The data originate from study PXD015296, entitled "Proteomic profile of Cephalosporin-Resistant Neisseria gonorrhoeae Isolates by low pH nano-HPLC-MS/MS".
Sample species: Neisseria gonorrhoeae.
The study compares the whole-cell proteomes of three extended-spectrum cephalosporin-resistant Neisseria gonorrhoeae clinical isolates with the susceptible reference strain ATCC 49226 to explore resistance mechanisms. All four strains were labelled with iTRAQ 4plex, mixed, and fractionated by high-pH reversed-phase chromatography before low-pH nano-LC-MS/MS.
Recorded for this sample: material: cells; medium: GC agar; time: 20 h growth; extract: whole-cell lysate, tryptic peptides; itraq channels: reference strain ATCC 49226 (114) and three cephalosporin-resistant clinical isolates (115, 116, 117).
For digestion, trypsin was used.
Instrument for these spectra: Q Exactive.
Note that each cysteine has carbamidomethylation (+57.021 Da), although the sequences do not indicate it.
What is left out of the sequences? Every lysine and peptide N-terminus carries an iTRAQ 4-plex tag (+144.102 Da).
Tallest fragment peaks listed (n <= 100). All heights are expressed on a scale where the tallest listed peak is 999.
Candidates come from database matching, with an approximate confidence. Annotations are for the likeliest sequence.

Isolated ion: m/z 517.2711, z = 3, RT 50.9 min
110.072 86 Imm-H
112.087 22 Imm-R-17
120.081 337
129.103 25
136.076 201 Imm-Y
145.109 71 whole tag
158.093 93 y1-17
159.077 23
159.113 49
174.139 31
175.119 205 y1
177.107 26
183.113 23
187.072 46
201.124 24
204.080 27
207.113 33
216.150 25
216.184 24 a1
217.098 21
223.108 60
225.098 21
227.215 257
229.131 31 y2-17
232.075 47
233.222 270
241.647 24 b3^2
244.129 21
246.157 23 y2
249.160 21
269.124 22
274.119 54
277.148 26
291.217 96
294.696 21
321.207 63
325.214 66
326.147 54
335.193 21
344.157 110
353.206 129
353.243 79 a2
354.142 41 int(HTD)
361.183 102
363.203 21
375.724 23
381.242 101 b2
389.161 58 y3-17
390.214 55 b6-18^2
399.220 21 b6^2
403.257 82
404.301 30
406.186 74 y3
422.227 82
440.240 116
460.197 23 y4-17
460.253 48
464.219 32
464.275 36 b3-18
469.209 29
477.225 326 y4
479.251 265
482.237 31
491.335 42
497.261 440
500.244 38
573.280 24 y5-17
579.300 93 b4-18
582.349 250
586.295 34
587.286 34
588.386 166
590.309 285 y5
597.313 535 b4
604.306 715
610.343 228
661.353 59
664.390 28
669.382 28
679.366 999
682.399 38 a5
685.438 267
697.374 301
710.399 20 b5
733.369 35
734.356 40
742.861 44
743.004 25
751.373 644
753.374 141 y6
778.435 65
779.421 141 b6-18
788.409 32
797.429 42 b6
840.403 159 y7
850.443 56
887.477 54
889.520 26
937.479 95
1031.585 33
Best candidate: VHTDISYLACAR
Estimated confidence: confident, 99%
Mods: only the fixed ones
Formula: C64[13C]3H108N19[15N]O20S
Monoisotopic mass: 1548.7840 Da
Precursor mass error: +4.8 ppm
Explained intensity: 29%
Cleavages seen: 10 of 11
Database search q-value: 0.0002
Neutral mass: 1548.791 Da
Residues whose order the peaks leave open: V1-H2
Probably co-isolated: AHSGLSVFSGVGER (3+, m/z 516.27): b2 353.206, y3 361.183, b3 440.240, y4 460.253, b4 497.261, y6 604.306, b5 610.343, b6 697.374, y7 751.373, y8 850.443, y9 937.479